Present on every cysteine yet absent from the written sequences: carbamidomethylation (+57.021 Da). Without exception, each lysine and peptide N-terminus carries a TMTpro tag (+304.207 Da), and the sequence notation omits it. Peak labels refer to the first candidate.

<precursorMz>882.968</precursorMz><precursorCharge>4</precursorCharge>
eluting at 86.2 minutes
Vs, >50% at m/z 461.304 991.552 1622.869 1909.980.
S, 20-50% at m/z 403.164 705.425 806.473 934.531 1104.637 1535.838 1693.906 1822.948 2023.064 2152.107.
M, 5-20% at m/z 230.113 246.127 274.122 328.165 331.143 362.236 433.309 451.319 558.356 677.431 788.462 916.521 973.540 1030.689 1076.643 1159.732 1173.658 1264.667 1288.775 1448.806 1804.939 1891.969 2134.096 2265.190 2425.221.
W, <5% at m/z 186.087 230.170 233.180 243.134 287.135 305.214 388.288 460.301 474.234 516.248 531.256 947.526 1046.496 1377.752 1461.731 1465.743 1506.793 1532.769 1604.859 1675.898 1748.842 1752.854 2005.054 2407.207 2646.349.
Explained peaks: 451.319 is y1 +K, 1030.689 is y3 +FK, 1159.732 is y4 +E, 1288.775 is y5 +E, 1448.806 is y6 +C, 1535.838 is y7 +S, 1622.869 is y8 +S, 1693.906 is y9 +A, 1822.948 is y10 +E, 1909.980 is y11 +S, 2023.064 is y12 +L, 2152.107 is y13 +E, 2265.190 is y14 +L, 2425.221 is y15 +C, 362.236 is b1 +G, 461.304 is b2 +V, 558.356 is b3 +P, 705.425 is b4 +F, 806.473 is b5 +T, 934.531 is b6 +Q, 991.552 is b7 +G, 1104.637 is b8 +I, 1264.667 is b9 +C, 1377.752 is b10 +L, 1506.793 is b11 +E, 1604.859 is y8-H2O, 1675.898 is y9-H2O, 1804.939 is y10-H2O, 1891.969 is y11-H2O, 2005.054 is y12-H2O, 2134.096 is y13-H2O, 2407.207 is y15-H2O, 788.462 is b5-H2O, 916.521 is b6-H2O, 973.540 is b7-H2O, 433.309 is a2, 677.431 is a4, 1076.643 is a8, 186.087 is QG internal, 230.113 is TQ internal, 243.134 is LE internal, 246.127 is IC-CO internal, 274.122 is IC internal, 287.135 is TQG internal, 331.143 is GIC internal, 403.164 is CLE internal, 474.234 is PFTQ internal, 516.248 is ICLE internal, 531.256 is PFTQG internal, 305.214 is tag ion
First choice: GVPFTQGICLELSEASSCEEFKK, secure, 99%
PTMs: only the fixed ones
Elemental formula: C137[13C]21H253N31[15N]6O48S2
Monoisotopic mass: 3527.8462 Da
Matched intensity: 93%
Cleavages seen: 21 of 22
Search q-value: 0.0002
Observed mass: 3527.843 Da
Residues the ladder does not order: F21-K22

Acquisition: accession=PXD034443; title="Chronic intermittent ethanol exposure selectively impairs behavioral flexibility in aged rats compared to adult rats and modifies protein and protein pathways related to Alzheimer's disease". Sampled organism(s): Rattus norvegicus. Sample conditions: material: hippocampus; time: aged (70 weeks old at start); tmt mix: ethanol gavage and water gavage rats; fraction: 17. Digest: trypsin. These spectra were measured on Q Exactive HF.